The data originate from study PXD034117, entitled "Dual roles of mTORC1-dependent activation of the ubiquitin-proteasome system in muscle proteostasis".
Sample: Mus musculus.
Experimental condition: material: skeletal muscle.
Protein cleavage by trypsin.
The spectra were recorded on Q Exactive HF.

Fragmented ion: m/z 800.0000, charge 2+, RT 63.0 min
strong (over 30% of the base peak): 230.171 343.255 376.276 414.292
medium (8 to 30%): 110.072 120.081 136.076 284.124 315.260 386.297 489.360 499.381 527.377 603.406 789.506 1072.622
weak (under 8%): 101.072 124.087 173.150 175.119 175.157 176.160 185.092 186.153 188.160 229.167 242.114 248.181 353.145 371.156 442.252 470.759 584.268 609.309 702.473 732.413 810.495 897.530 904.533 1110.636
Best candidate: (+229.16)-LALPADSVNIK(+229.16)
Reliability: 99%
Modified residues: a TMT 6/10/11-plex tag on the N-terminus and a TMT 6/10/11-plex tag on K11
Calculated mass: 1597.9809 Da
Precursor mass error: +2.8 ppm
Share of listed intensity explained: 77%
Bond coverage: 9 of 10
Protein: Cullin-5 (Cul5, Q9D5V5)
Location: 519-529
Species: Mus musculus
Precursor neutral mass: 1597.985 Da
Order taken from the database: P4-A5
Fragment assignments: tag ion = 230.171, internal-PAD = 284.124, a1 = 315.260, b1 = 343.255, internal-PADS = 371.156, y1 = 376.276, a2 = 386.297, b2 = 414.292, y2 = 489.360, a3 = 499.381, b3 = 527.377, internal-PADSVN = 584.268, y3 = 603.406, y4 = 702.473, y5 = 789.506, b6 = 810.495, b7 = 897.530, y6 = 904.533, y8 = 1072.622, b9 = 1110.636